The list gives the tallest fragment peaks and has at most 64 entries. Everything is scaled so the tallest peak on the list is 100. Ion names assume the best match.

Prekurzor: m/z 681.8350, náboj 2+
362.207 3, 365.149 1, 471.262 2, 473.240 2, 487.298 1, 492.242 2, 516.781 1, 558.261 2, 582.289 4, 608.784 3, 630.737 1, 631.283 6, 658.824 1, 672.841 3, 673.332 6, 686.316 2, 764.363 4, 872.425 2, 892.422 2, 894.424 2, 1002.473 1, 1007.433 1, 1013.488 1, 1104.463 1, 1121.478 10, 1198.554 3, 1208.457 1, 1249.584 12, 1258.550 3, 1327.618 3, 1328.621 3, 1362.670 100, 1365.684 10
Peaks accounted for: {"362.207": "y3", "471.262": "b4", "473.240": "y4-18", "492.242": "b8-18^2", "558.261": "b9^2", "582.289": "b5-17", "608.784": "b10^2", "672.841": "precursor-18^2", "673.332": "precursor-17^2", "764.363": "y6", "872.425": "b7", "892.422": "y7", "1007.433": "y8", "1104.463": "y9-17", "1121.478": "y9", "1198.554": "b10-18", "1249.584": "y10", "1362.670": "precursor"}
Candidate: LKNDQSWENTK
Reliability: near certain, 99%
Runners-up: n/a
Molecular formula: C58H91N17O21
Monoisotopic mass: 1361.6575 Da
Matched intensity: 80%
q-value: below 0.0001
Taxon: Flavobacterium johnsoniae
Observed mass: 1361.655 Da

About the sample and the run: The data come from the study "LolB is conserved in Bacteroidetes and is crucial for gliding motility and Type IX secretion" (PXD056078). Derived from Flavobacterium johnsoniae. The protease used was trypsin. Spectra from timsTOF Pro.